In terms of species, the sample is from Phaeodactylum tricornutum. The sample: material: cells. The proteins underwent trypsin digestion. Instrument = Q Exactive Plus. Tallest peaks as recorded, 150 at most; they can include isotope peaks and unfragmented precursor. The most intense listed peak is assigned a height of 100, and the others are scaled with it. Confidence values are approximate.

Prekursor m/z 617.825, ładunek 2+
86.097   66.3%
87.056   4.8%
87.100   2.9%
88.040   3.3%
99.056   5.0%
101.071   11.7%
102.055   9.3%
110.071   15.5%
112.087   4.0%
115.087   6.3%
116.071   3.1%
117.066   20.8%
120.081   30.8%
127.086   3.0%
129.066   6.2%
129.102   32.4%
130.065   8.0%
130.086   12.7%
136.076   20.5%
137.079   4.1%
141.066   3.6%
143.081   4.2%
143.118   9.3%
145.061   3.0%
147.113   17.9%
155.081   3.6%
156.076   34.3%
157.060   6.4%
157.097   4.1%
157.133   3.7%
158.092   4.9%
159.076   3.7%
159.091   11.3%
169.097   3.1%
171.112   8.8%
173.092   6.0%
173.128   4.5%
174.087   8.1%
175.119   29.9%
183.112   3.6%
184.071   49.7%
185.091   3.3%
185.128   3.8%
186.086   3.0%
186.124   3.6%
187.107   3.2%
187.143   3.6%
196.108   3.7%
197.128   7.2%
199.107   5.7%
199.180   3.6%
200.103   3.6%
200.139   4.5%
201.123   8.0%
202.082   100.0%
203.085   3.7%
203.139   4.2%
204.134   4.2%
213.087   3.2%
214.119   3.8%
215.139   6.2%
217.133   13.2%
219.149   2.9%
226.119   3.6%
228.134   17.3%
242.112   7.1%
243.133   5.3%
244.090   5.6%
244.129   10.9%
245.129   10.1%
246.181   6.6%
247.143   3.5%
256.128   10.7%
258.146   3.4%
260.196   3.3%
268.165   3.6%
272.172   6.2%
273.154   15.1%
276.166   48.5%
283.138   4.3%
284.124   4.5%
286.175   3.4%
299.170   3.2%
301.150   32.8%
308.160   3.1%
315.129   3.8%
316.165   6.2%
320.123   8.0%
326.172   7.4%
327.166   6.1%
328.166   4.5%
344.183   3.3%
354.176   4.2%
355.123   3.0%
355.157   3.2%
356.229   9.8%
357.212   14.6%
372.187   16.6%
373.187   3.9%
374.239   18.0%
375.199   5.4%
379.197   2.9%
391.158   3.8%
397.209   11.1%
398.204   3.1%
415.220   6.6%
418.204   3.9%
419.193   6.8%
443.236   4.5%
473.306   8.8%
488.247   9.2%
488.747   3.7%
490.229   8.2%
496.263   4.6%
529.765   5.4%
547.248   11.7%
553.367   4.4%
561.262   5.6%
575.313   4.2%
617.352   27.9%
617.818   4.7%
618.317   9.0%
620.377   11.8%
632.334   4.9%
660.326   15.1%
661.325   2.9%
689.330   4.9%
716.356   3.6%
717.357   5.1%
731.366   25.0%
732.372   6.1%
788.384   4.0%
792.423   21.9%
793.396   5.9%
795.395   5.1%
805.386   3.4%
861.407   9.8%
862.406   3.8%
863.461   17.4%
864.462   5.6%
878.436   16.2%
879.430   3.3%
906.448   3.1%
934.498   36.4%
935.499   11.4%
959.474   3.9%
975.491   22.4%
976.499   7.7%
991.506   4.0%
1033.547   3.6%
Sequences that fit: {"[Carbamidomethyl]-SGVAAGDFVQVK": 0.70, "other": 0.30}
Ion assignments: 147.11 -> y1+ | 246.18 -> y2+ | 374.24 -> y3+ | 473.31 -> y4+ | 620.38 -> y5+ | 792.42 -> y7+ | 863.46 -> y8+ | 934.50 -> y9+ | 145.06 -> b1+ | 202.08 -> b2+ | 301.15 -> b3+ | 372.19 -> b4+ | 861.41 -> b9+ | 129.10 -> y1-H2O+ | 130.09 -> y1-NH3+ | 356.23 -> y3-H2O+ | 357.21 -> y3-NH3+ | 184.07 -> b2-H2O+ | 283.14 -> b3-H2O+ | 354.18 -> b4-H2O+ | 117.07 -> a1+ | 174.09 -> a2+ | 273.15 -> a3+ | 200.10 -> int(AAG) | 228.13 -> int(GVA) | 244.09 -> int(AGD) | 299.17 -> int(GVAA) | 315.13 -> int(AAGD) | 320.12 -> int(GDF) | 391.16 -> int(AGDF) | 419.19 -> int(GDFV) | 490.23 -> int(DFVQ) | 88.04 -> imm(D) | 101.07 -> imm(Q) | 120.08 -> imm(F) | 203.09 -> b2+ 13C | 373.19 -> b4+ 13C | 862.41 -> b9+ 13C | 864.46 -> y8+ 13C | 935.50 -> y9+ 13C